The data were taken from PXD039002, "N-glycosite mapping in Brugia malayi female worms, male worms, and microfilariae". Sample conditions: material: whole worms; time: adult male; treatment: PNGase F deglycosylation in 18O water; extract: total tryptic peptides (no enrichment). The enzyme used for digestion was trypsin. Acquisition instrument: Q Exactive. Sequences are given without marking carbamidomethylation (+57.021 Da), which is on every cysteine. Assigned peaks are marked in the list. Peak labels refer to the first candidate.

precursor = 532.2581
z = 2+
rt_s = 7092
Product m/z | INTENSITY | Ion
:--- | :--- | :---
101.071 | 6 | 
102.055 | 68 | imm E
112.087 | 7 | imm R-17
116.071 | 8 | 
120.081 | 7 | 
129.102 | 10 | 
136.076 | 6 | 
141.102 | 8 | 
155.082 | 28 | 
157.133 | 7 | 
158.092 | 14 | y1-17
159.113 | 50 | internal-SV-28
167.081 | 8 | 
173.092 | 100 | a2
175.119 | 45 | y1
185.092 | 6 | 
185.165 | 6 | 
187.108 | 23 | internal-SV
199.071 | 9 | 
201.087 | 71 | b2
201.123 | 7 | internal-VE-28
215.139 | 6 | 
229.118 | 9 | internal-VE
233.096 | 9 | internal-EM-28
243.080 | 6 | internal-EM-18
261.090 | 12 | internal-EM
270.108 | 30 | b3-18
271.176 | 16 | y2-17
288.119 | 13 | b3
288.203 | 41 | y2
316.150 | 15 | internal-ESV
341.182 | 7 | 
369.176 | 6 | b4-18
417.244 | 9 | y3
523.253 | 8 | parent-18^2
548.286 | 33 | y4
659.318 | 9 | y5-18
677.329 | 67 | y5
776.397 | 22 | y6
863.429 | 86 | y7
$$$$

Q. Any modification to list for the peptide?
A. No, there is none to report.

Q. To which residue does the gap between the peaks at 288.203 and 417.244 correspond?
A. The step is 129.041; glutamate (E) has residue mass 129.043 and matches it.

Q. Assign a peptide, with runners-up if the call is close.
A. AESVEMELR
Confidence in the match: 0.99

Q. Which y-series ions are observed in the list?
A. y1, y2, y3, y4, y5, y6 and y7.

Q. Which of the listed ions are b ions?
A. b2 and b3.

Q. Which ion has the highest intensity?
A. The annotation at m/z 173.092 is a2, which stands for the first 2 residues (AE), charge 1+, minus CO.